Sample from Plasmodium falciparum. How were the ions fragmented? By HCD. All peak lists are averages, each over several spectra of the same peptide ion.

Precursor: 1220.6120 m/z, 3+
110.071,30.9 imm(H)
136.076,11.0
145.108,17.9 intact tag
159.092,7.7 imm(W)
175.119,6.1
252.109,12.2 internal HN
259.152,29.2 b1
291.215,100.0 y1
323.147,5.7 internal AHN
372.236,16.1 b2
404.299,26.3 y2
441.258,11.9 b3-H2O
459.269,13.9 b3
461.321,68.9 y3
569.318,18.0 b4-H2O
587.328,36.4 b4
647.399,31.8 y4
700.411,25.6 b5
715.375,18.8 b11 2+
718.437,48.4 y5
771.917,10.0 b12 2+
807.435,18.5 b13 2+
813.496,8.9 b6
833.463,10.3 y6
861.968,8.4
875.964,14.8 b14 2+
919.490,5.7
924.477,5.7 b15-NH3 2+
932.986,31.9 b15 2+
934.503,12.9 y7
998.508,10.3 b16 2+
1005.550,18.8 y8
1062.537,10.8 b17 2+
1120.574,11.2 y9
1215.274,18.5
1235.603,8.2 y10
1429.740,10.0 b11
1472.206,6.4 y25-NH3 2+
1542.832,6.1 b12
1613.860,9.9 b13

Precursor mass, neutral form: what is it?
Subtract 1.00728 from the m/z and multiply the result by 3: 3658.814 Da.

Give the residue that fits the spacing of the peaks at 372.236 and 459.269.
The two peaks differ by 87.033; this matches serine (S), residue mass 87.032.

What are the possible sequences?
(itraq4)-NLSQILSDREEIAHNMQSTLDDATDAWGIK(itraq4)
Match confidence: near certain

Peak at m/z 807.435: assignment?
The signal at m/z 807.435 is annotated b13 2+: the first 13 residues (NLSQILSDREEIA), charge 2+.

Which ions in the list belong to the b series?
b1, b2, b3, b4, b5, b6, b11, b12, b13, b14, b15, b16 and b17.

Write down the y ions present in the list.
y1, y2, y3, y4, y5, y6, y7, y8, y9 and y10.